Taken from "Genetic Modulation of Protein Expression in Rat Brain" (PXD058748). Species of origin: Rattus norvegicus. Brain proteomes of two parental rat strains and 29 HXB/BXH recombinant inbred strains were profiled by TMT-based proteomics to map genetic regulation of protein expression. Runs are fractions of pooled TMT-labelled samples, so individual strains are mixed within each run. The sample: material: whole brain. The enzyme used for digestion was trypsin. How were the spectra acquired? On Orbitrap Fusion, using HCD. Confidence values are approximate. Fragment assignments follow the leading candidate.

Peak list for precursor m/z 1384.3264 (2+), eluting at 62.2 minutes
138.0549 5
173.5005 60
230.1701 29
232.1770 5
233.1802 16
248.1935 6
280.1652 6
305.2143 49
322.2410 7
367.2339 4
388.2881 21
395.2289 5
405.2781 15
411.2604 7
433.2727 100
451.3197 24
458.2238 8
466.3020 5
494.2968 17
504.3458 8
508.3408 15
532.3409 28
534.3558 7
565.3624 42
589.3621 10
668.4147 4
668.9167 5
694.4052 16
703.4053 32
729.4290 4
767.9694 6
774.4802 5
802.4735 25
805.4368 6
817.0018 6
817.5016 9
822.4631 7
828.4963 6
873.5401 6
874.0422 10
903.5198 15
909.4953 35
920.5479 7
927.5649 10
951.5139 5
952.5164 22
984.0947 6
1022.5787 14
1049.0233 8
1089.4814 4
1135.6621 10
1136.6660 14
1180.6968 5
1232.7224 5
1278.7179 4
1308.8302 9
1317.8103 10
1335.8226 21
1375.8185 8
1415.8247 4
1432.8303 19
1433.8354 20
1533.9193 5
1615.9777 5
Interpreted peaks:
y1 +K[+304.2071] 451.3197
y2 +G 508.3408
y3 +G 565.3624
y4 +E 694.4052
y5 +Q 822.4631
y6 +S 909.4953
y7 +I 1022.5787
y8 +I 1135.6621
y11 +PTV 1432.8303
b1 +[+304.2071]-Q 433.2727
b2 +V 532.3409
b3 +G 589.3621
b4 +N 703.4053
b5 +V 802.4735
b6 +T 903.5198
b7 +K[+304.2071] 1335.8226
b9 +PT 1533.9193
b10²⁺ +V 817.0018
b11²⁺ +I 873.5401
y5-NH3 805.4368
b7-H2O 1317.8103
b10-NH3 1615.9777
a1 405.2781
a2 504.3458
a5 774.4802
parent-NH3²⁺ 1375.8185
int. PTVI 411.2604
int. ISQE 458.2238
int. TK[+304.2071] 534.3558
whole tag 305.2143
b10²⁺ iso1 817.5016
b11²⁺ iso1 874.0422
y11 iso1 1433.8354
Plausible peptides: {"[+304.2071]-QVGNVTK[+304.2071]PTVIISQEGGK[+304.2071]": "99%"}
Modified residues: a TMTpro tag on the N-terminus, a TMTpro tag on K7 and a TMTpro tag on K18
Intensity explained: 66%
Bond coverage: 16 of 17
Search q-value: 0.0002
Protein's organism: Rattus norvegicus
Neutral mass: 2766.638 Da